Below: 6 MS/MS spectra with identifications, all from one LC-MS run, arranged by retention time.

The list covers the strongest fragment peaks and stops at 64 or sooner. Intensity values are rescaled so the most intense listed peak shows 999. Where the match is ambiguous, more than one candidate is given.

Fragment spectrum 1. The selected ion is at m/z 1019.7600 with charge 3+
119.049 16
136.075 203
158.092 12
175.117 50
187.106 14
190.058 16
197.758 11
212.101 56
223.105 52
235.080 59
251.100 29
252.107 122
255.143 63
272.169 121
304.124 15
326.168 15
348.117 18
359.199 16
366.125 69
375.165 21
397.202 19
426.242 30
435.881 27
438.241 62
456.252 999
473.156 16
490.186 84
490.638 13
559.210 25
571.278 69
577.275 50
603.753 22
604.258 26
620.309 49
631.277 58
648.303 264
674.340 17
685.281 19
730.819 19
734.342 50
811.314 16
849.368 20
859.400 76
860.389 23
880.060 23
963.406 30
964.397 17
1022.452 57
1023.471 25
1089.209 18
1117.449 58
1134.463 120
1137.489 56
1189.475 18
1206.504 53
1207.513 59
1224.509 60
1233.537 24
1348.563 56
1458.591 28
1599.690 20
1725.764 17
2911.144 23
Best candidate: NHPDLAPNYDSYASYDVNGNDYDPSPR picked at isotope +1 [90%]
Calculated mass: 3055.2856 Da | Protein's organism: Homo sapiens | Observed mass: 3056.258 Da (M+1 peak)
Peak identities:
119.049 16 none
136.075 203 immonium Y
158.092 12 y(1)-NH3
175.117 50 y(1)
187.106 14 none
190.058 16 none
197.758 11 none
212.101 56 int(PN)
223.105 52 int(SY-CO)
235.080 59 b(2)-NH3
251.100 29 int(SY)
252.107 122 b(2)
255.143 63 y(2)-NH3
272.169 121 y(2)
304.124 15 none
326.168 15 int(PDL)
348.117 18 int(YDS-H2O)
359.199 16 y(3)
366.125 69 int(YDS)
375.165 21 int(PNY)
397.202 19 int(PDLA)
426.242 30 none
435.881 27 none
438.241 62 y(4)-H2O
456.252 999 y(4)
473.156 16 none
490.186 84 int(PNYD)
490.638 13 none
559.210 25 none
571.278 69 y(5)
577.275 50 b(5)
603.753 22 b(11)-H2O++
604.258 26 b(11)-H2O++ M+1
620.309 49 a(6)
631.277 58 b(6)-NH3
648.303 264 b(6)
674.340 17 none
685.281 19 b(12)-H2O++
730.819 19 none
734.342 50 y(6)
811.314 16 none
849.368 20 y(7)
859.400 76 b(8)
860.389 23 none
880.060 23 none
963.406 30 y(8)
964.397 17 none
1022.452 57 b(9)
1023.471 25 none
1089.209 18 none
1117.449 58 y(10)-NH3
1134.463 120 y(10)
1137.489 56 b(10)
1189.475 18 none
1206.504 53 b(11)-H2O
1207.513 59 b(11)-H2O M+1
1224.509 60 b(11)
1233.537 24 y(11)
1348.563 56 y(12)
1458.591 28 none
1599.690 20 none
1725.764 17 none
2911.144 23 none

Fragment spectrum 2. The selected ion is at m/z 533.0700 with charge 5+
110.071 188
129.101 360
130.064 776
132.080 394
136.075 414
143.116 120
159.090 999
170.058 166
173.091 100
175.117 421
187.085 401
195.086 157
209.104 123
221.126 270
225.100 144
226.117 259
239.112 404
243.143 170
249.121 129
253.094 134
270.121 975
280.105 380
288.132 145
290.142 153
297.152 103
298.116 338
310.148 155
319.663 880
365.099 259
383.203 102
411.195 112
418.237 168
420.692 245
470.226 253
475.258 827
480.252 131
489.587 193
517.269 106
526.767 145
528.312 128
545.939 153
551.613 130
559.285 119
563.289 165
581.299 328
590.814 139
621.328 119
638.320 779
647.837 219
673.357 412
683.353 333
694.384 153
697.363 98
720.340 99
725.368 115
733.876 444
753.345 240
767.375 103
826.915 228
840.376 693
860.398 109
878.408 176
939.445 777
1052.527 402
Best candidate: EWITHATGIWTANKIVSDYGKDR [99%]
Calculated mass: 2660.3347 Da | Protein's organism: Homo sapiens | Observed mass: 2660.314 Da
Peak identities:
110.071 188 immonium H
129.101 360 none
130.064 776 none
132.080 394 none
136.075 414 immonium Y
143.116 120 none
159.090 999 y(4)+++
170.058 166 none
173.091 100 int(AT)
175.117 421 y(1)
187.085 401 none
195.086 157 none
209.104 123 none
221.126 270 none
225.100 144 none
226.117 259 none
239.112 404 int(TH)
243.143 170 int(NK)
249.121 129 none
253.094 134 none
270.121 975 none
280.105 380 none
288.132 145 a(2)
290.142 153 y(2)
297.152 103 none
298.116 338 b(2)-H2O
310.148 155 int(THA)
319.663 880 y(5)++
365.099 259 none
383.203 102 none
411.195 112 b(3)-H2O
418.237 168 y(3)
420.692 245 y(7)++
470.226 253 y(8)++
475.258 827 y(4)
480.252 131 none
489.587 193 y(13)+++
517.269 106 none
526.767 145 y(9)++
528.312 128 none
545.939 153 none
551.613 130 y(14)+++
559.285 119 none
563.289 165 none
581.299 328 none
590.814 139 y(10)++
621.328 119 none
638.320 779 y(5)
647.837 219 y(11)++
673.357 412 none
683.353 333 y(12)++
694.384 153 none
697.363 98 none
720.340 99 b(6)-H2O
725.368 115 y(13)-NH3++
733.876 444 y(13)++
753.345 240 y(6)
767.375 103 none
826.915 228 y(14)++
840.376 693 y(7)
860.398 109 none
878.408 176 b(8)-H2O
939.445 777 y(8)
1052.527 402 y(9)

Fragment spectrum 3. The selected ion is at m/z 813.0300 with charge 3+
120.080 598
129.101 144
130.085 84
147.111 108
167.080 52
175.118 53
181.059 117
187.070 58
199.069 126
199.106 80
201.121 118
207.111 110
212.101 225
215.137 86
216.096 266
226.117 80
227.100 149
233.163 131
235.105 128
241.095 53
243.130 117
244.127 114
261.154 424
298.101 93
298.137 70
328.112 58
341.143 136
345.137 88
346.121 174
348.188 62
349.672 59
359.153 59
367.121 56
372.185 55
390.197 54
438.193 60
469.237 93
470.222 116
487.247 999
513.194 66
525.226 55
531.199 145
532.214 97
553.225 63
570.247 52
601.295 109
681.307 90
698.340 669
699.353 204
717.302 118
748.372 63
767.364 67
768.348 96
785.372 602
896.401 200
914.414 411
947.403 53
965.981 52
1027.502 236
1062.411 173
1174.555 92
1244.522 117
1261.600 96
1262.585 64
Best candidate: SQEGESVTEDISFLESPNPENK picked at isotope +1 [90%]
Calculated mass: 2435.0976 Da | Protein's organism: Homo sapiens | Observed mass: 2436.068 Da (M+1 peak)
Peak identities:
120.080 598 immonium F
129.101 144 y(1)-H2O
130.085 84 y(1)-NH3
147.111 108 y(1)
167.080 52 none
175.118 53 none
181.059 117 none
187.070 58 int(EG)
199.069 126 b(2)-NH3
199.106 80 int(PE-CO)
201.121 118 int(VT)
207.111 110 int(SF-CO)
212.101 225 int(PN)
215.137 86 int(LE-CO)
216.096 266 b(2)
226.117 80 none
227.100 149 int(PE)
233.163 131 none
235.105 128 int(SF)
241.095 53 none
243.130 117 int(LE)
244.127 114 y(4)++
261.154 424 y(2)
298.101 93 none
298.137 70 none
328.112 58 b(3)-NH3
341.143 136 int(NPE)
345.137 88 b(3)
346.121 174 int(TED)
348.188 62 int(ISF)
349.672 59 y(6)++
359.153 59 none
367.121 56 none
372.185 55 y(3)-H2O
390.197 54 y(3)
438.193 60 int(PNPE)
469.237 93 y(4)-H2O
470.222 116 y(4)-NH3
487.247 999 y(4)
513.194 66 b(5)-H2O
525.226 55 none
531.199 145 b(5)
532.214 97 none
553.225 63 none
570.247 52 none
601.295 109 y(5)
681.307 90 y(6)-NH3
698.340 669 y(6)
699.353 204 none
717.302 118 b(7)
748.372 63 none
767.364 67 y(7)-H2O
768.348 96 y(7)-NH3
785.372 602 y(7)
896.401 200 y(8)-H2O
914.414 411 y(8)
947.403 53 none
965.981 52 none
1027.502 236 y(9)
1062.411 173 b(10)
1174.555 92 y(10)
1244.522 117 b(12)-H2O
1261.600 96 y(11)
1262.585 64 none

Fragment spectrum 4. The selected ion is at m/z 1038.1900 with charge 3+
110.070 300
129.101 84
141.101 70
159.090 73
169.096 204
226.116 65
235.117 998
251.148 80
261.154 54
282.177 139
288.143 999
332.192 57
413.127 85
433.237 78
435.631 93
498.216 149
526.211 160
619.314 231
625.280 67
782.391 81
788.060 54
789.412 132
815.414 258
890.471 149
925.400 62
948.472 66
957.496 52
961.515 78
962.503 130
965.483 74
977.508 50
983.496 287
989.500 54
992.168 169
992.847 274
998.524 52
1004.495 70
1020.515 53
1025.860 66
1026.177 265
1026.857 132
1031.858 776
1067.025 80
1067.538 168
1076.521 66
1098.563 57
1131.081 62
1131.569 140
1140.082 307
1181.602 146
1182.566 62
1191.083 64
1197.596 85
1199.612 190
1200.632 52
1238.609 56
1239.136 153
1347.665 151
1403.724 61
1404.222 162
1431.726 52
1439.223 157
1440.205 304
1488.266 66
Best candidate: HPAIWIDTGIHSREWITHATGIWTANK picked at isotope +1 [90%]
Calculated mass: 3110.5839 Da | Protein's organism: Homo sapiens | Observed mass: 3111.548 Da (M+1 peak)
Peak identities:
110.070 300 immonium H
129.101 84 y(1)-H2O
141.101 70 int(PA-CO)
159.090 73 immonium W
169.096 204 int(PA)
226.116 65 none
235.117 998 b(2)
251.148 80 int(IH)
261.154 54 y(2)
282.177 139 int(PAI)
288.143 999 b(3)-H2O
332.192 57 y(3)
413.127 85 none
433.237 78 y(4)
435.631 93 none
498.216 149 none
526.211 160 none
619.314 231 y(5)
625.280 67 none
782.391 81 none
788.060 54 none
789.412 132 y(7)
815.414 258 b(7)-H2O
890.471 149 y(8)
925.400 62 none
948.472 66 b(16)-NH3++
957.496 52 none
961.515 78 y(9)
962.503 130 none
965.483 74 none
977.508 50 none
983.496 287 none
989.500 54 none
992.168 169 none
992.847 274 none
998.524 52 b(17)-H2O++
1004.495 70 y(17)++
1020.515 53 none
1025.860 66 none
1026.177 265 none
1026.857 132 none
1031.858 776 precursor-H2O+++
1067.025 80 b(18)-H2O++
1067.538 168 b(18)-NH3++
1076.521 66 none
1098.563 57 y(10)
1131.081 62 y(20)-H2O++
1131.569 140 y(20)-NH3++
1140.082 307 y(20)++
1181.602 146 y(11)-H2O
1182.566 62 y(11)-NH3
1191.083 64 none
1197.596 85 y(21)++
1199.612 190 y(11)
1200.632 52 none
1238.609 56 b(22)-NH3++
1239.136 153 none
1347.665 151 none
1403.724 61 y(24)++
1404.222 162 y(24)++ M+1
1431.726 52 none
1439.223 157 y(25)++
1440.205 304 none
1488.266 66 none

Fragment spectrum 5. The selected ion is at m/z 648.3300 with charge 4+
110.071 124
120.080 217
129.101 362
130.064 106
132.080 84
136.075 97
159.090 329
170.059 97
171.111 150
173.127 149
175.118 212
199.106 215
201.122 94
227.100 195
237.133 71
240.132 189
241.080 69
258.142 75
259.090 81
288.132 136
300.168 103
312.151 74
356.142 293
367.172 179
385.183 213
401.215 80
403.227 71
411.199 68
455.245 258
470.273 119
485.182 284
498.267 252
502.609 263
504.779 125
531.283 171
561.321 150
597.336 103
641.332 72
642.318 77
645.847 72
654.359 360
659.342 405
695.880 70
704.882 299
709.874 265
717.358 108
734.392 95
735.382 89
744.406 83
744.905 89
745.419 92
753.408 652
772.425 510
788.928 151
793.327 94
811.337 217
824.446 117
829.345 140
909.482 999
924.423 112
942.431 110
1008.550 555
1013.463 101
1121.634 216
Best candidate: EKPEEESLAAPTWLVHLQQVER picked at isotope +1 [90%]
Calculated mass: 2588.3235 Da | Protein's organism: Homo sapiens | Observed mass: 2589.291 Da (M+1 peak)
Peak identities:
110.071 124 immonium H
120.080 217 none
129.101 362 none
130.064 106 none
132.080 84 none
136.075 97 none
159.090 329 immonium W
170.059 97 none
171.111 150 int(PT-CO)
173.127 149 int(SL-CO)
175.118 212 y(1)
199.106 215 int(PT)
201.122 94 int(SL)
227.100 195 int(PE)
237.133 71 int(VH)
240.132 189 b(2)-H2O
241.080 69 int(EE-H2O)
258.142 75 b(2)
259.090 81 int(EE)
288.132 136 int(TW)
300.168 103 int(WL)
312.151 74 none
356.142 293 int(PEE)
367.172 179 int(PTW-H2O)
385.183 213 int(PTW)
401.215 80 int(TWL)
403.227 71 y(3)
411.199 68 none
455.245 258 y(7)++
470.273 119 none
485.182 284 int(PEEE)
498.267 252 int(PTWL)
502.609 263 y(12)+++
504.779 125 y(8)++
531.283 171 y(4)
561.321 150 y(9)++
597.336 103 int(PTWLV)
641.332 72 y(5)-H2O
642.318 77 y(5)-NH3
645.847 72 y(10)-NH3++
654.359 360 y(10)++
659.342 405 y(5)
695.880 70 y(11)-H2O++
704.882 299 y(11)++
709.874 265 none
717.358 108 none
734.392 95 int(PTWLVH)
735.382 89 none
744.406 83 y(12)-H2O++
744.905 89 y(12)-H2O++ M+1
745.419 92 none
753.408 652 y(12)++
772.425 510 y(6)
788.928 151 y(13)++
793.327 94 none
811.337 217 b(7)-H2O
824.446 117 y(14)++
829.345 140 b(7)
909.482 999 y(7)
924.423 112 b(8)-H2O
942.431 110 b(8)
1008.550 555 y(8)
1013.463 101 b(9)
1121.634 216 y(9)

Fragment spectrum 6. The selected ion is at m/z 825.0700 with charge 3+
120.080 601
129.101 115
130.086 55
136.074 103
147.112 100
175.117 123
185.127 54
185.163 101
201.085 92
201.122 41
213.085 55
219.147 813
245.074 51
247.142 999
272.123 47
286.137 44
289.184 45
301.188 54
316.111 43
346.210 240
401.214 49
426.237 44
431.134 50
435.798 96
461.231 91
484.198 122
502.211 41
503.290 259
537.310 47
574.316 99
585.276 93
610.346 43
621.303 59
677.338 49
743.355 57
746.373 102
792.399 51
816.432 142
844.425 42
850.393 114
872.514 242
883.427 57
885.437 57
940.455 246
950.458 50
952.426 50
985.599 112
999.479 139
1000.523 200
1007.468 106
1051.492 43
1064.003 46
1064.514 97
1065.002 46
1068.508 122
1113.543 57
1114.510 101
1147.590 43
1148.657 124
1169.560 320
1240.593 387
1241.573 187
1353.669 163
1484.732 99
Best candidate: VFVLDEADVMIATQGHQDQSIR picked at isotope +1 [90%]
Calculated mass: 2471.2115 Da | Observed mass: 2472.188 Da (M+1 peak)
Peak identities:
120.080 601 immonium F
129.101 115 none
130.086 55 none
136.074 103 none
147.112 100 none
175.117 123 y(1)
185.127 54 int(IA)
185.163 101 none
201.085 92 int(EA)
201.122 41 int(SI)
213.085 55 none
219.147 813 a(2)
245.074 51 int(DE)
247.142 999 b(2)
272.123 47 none
286.137 44 int(ADV)
289.184 45 none
301.188 54 none
316.111 43 int(DEA)
346.210 240 b(3)
401.214 49 none
426.237 44 none
431.134 50 int(DEAD)
435.798 96 none
461.231 91 none
484.198 122 none
502.211 41 none
503.290 259 y(4)
537.310 47 none
574.316 99 b(5)
585.276 93 y(10)++
610.346 43 none
621.303 59 none
677.338 49 y(12)++
743.355 57 none
746.373 102 y(6)
792.399 51 y(14)++
816.432 142 none
844.425 42 none
850.393 114 none
872.514 242 none
883.427 57 y(7)
885.437 57 y(16)++
940.455 246 y(8)
950.458 50 none
952.426 50 none
985.599 112 none
999.479 139 none
1000.523 200 none
1007.468 106 y(18)++
1051.492 43 y(9)-NH3
1064.003 46 y(19)++
1064.514 97 y(19)++ M+1
1065.002 46 none
1068.508 122 y(9)
1113.543 57 y(20)++
1114.510 101 none
1147.590 43 none
1148.657 124 none
1169.560 320 y(10)
1240.593 387 y(11)
1241.573 187 none
1353.669 163 y(12)
1484.732 99 y(13)

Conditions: The sample was prepared from Homo sapiens. The proteins had been digested by trypsin. The technique used to fragment the peptides was HCD.